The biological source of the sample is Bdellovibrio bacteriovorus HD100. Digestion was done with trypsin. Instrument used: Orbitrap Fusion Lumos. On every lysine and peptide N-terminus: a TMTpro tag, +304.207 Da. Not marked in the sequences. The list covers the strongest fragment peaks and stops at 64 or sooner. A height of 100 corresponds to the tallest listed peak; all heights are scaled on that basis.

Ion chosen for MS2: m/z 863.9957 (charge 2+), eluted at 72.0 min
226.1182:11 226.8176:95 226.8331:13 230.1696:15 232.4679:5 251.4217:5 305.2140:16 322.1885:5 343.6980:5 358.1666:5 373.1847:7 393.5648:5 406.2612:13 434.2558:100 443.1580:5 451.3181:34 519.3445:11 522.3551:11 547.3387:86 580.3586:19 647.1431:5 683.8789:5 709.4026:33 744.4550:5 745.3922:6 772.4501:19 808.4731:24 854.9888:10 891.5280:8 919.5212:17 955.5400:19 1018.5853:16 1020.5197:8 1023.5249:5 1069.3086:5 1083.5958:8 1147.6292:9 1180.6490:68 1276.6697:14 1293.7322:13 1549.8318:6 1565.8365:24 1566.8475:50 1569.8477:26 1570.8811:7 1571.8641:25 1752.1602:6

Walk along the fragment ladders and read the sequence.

Precursor record: m/z 863.9957 | charge 2+ | neutral mass 1725.977 Da.

We read the y series from the C-terminus, starting from water plus a proton (19.018):
y1 451.3181: +432.3003 = K(+304.21)
y2 580.3586: +129.0405 = E
y3 709.4026: +129.0440 = E
y4 808.4731: +99.0705 = V
y5 955.5400: +147.0669 = F
y6 1083.5958: +128.0558 = Q
y7 1180.6490: +97.0532 = P
y8 1293.7322: +113.0832 = L/I
Subtract the last y ion from the whole peptide (MH+): 433.25 = E with the terminal +304.21

The b-ion series, read from the N-terminus, with a start of 1.007 (one proton):
b1 434.2558: +433.2485 = E with the terminal +304.21
b2 547.3387: +113.0829 = L/I
b4 772.4501: +225.1114 = a mass that would fit P + Q
b5 919.5212: +147.0711 = F
b6 1018.5853: +99.0641 = V
b7 1147.6292: +129.0439 = E
b8 1276.6697: +129.0405 = E
From the last b ion up to MH+ less water: 432.30 = K(+304.21)

Answer: the peptide is ELPQFVEEK, with calculated mass 1725.980 Da. The masses do not tell L from I, so that choice is not read from the ladders.

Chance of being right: 99%
Annotation:
b1	434.2558
b2	547.3387
y7	1180.6490
y1	451.3181
y3	709.4026
y4	808.4731
b4	772.4501
y2	580.3586
y5	955.5400
b5	919.5212
b6	1018.5853
tag ion	305.2140
b8	1276.6697
y8	1293.7322
a1	406.2612
a2	519.3445
int. PQ	226.1182
p-H2O++	854.9888
b7	1147.6292
a5	891.5280
y6	1083.5958
int. PQF	373.1847
a4	744.4550